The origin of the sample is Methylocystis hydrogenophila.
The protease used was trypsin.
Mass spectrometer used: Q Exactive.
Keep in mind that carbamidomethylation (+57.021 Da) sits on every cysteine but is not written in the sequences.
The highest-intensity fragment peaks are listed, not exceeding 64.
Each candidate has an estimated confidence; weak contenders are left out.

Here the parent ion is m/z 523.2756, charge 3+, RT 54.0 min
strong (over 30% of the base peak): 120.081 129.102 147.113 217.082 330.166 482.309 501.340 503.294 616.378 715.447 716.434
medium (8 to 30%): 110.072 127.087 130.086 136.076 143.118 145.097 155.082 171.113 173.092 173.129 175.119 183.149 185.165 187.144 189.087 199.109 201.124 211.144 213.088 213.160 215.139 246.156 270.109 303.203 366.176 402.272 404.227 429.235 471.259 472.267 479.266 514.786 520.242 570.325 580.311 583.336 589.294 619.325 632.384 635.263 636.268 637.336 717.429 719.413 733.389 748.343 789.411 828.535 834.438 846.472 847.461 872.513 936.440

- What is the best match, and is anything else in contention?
  1. VEHLTGPDSMVVGVK (99%)

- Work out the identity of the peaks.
  - 147.113: y(1)
- 303.203: y(3)
- 402.272: y(4)
- 501.340: y(5)
- 632.384: y(6)
- 719.413: y(7)
- 834.438: y(8)
- 366.176: b(3)
- 479.266: b(4)
- 580.311: b(5)
- 637.336: b(6)
- 936.440: b(9)
- 129.102: y(1)-H2O
- 130.086: y(1)-NH3
- 619.325: b(6)-H2O
- 201.124: a(2)
- 270.109: internal GPD
- 110.072: H immonium
Probable second peptide in the scan: TDIVIVSAAR [z=2] - y(1) 175.119, b(2) 217.082, y(2) 246.156, b(3) 330.166, y(4) 404.227, b(4) 429.235, y(5) 503.294, y(6) 616.378, y(7) 715.447, y(8) 828.535